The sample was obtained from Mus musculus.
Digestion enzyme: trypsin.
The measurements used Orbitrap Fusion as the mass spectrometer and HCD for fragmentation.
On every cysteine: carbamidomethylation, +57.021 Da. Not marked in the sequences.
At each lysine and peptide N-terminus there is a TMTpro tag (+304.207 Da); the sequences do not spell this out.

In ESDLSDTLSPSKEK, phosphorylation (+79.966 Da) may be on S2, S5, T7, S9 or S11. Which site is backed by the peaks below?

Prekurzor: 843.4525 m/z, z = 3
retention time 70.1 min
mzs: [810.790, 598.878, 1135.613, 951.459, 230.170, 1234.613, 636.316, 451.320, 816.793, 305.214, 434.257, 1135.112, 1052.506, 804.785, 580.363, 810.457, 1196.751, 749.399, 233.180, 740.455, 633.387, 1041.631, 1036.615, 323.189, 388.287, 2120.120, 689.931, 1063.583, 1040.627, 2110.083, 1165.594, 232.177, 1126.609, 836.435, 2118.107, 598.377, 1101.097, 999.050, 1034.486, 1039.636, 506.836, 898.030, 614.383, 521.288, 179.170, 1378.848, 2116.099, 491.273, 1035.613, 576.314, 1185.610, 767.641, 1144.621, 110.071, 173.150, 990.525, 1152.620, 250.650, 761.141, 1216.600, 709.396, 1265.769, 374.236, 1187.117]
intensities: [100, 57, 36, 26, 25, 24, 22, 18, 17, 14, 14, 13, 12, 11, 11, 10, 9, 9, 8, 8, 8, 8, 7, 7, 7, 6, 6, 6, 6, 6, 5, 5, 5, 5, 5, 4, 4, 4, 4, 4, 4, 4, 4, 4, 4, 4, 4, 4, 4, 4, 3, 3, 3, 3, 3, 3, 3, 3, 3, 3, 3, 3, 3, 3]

Answer: S9 (ESDLSDTLS(+79.97)PSKEK). What is seen for b7+ at 1052.506 and b8+ at 1165.594 fits S9 and does not fit T7. S9 fits y5++ at 598.878 and y5+ at 1196.751; the alternative, S11, fails to. S9 fits b6+ at 951.459, b7+ at 1052.506 and b8+ at 1165.594; the alternative, S5, fails to.

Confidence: high, 99%
Ion assignments: {"cleaved tag": 305.214, "b1+": 434.257, "y1+": 451.320, "y3++": 506.836, "b2+": 521.288, "y2+": 580.363, "y5++": 598.878, "y6-H3PO4++": 633.387, "b3+": 636.316, "y7-H3PO4++": 689.931, "y8-H3PO4++": 740.455, "b4+": 749.399, "precursor-H3PO4+++": 810.790, "b5+": 836.435, "y11-H3PO4++": 898.030, "b6+": 951.459, "b13-H3PO4++": 990.525, "y13-H3PO4++": 999.050, "b7-H2O+": 1034.486, "b7+": 1052.506, "b8+": 1165.594, "y5+": 1196.751, "b9-H3PO4+": 1234.613, "y6-H3PO4+": 1265.769, "y7-H3PO4+": 1378.848}